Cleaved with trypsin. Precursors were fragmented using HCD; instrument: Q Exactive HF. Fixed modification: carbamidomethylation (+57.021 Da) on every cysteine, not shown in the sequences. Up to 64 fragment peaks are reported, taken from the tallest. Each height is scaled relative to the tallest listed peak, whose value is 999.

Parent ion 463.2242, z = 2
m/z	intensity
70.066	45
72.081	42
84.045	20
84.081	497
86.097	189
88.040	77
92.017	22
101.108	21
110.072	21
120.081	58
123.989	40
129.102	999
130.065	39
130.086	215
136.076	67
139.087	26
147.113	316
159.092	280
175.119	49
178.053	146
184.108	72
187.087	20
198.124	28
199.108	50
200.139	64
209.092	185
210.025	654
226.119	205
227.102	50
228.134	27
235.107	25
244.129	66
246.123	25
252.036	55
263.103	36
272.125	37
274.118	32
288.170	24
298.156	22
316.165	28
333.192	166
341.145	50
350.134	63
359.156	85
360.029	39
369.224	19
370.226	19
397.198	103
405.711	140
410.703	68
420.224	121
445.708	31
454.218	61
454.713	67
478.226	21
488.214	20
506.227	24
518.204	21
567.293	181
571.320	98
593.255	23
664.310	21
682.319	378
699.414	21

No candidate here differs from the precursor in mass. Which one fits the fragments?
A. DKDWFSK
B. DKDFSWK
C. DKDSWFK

The peptide is DKDFSWK (B). Totals of matched b and y ions: 6 for A, 10 for B and 6 for C.

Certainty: 99%
Fragment matches: y1-H2O (129.102), immonium K-NH3 (84.081), y5 (682.319), y1 (147.113), immonium W (159.092), y1-NH3 (130.086), b2-H2O (226.119), y4 (567.293), y2 (333.192), y6^2 (405.711), y3 (420.224), y6-NH3^2 (397.198), b3 (359.156), a1 (88.040), parent-NH3^2 (454.713), b2 (244.129), internal DFS (350.134), parent-H2O^2 (454.218), immonium F (120.081), b2-NH3 (227.102), b3-H2O (341.145), internal DF (263.103), internal SW (274.118), y2-NH3 (316.165), internal SW-CO (246.123), internal FS (235.107), b4 (506.227), b5 (593.255), immonium K (101.108), y5-H2O (664.310), a4 (478.226), b4-H2O (488.214)